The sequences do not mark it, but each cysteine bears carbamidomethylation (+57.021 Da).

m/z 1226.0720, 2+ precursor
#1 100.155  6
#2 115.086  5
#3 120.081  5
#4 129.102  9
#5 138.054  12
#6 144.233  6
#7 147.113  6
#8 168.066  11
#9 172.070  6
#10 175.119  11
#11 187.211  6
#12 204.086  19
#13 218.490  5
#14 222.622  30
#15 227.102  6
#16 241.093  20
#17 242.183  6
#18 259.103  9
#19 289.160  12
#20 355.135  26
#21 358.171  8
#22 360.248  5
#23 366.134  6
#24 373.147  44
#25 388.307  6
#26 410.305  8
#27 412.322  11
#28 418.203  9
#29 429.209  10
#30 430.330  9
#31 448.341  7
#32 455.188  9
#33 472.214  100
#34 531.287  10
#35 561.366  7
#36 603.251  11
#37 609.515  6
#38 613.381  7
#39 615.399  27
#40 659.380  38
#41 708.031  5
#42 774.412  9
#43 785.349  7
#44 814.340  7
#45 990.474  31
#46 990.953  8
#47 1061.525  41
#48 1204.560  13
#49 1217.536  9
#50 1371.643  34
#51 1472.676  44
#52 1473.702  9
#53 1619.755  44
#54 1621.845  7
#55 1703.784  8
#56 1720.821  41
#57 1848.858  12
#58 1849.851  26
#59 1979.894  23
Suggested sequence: (carb)-AGSNVMQTFTFYASEDKLENR (0.99)
Formula: C105H159N29O37S; Calculated monoisotopic mass: 2450.1172 Da; Mass error: +5.0 ppm; Share of listed intensity explained: 70%; Bond coverage: 17 of 20; Source protein: Betaine--homocysteine S-methyltransferase 1 (BHMT, Q93088); Neutral mass: 2450.129 Da
Annotated peaks: y1 (175.119) | y2 (289.160) | y3 (418.203) | y4 (531.287) | y5 (659.380) | y6 (774.412) | y8 (990.474) | y9 (1061.525) | y11 (1371.643) | y12 (1472.676) | y13 (1619.755) | y14 (1720.821) | y15 (1848.858) | y16 (1979.894) | b2 (172.070) | b3 (259.103) | b4 (373.147) | b5 (472.214) | b6 (603.251) | y14-NH3 (1703.784) | b3-H2O (241.093) | b4-H2O (355.135) | b5-NH3 (455.188) | b8-H2O (814.340) | p-NH3^2+ (1217.536) | internal-KL (242.183) | internal-GSNV (358.171) | F immonium (120.081) | y15 iso1 (1849.851)

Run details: Sample: Homo sapiens. The sample: material: liver tissue; method: LC-MS/MS, Q Exactive HF. Proteins were cut into peptides with trypsin. How were the ions fragmented? By HCD.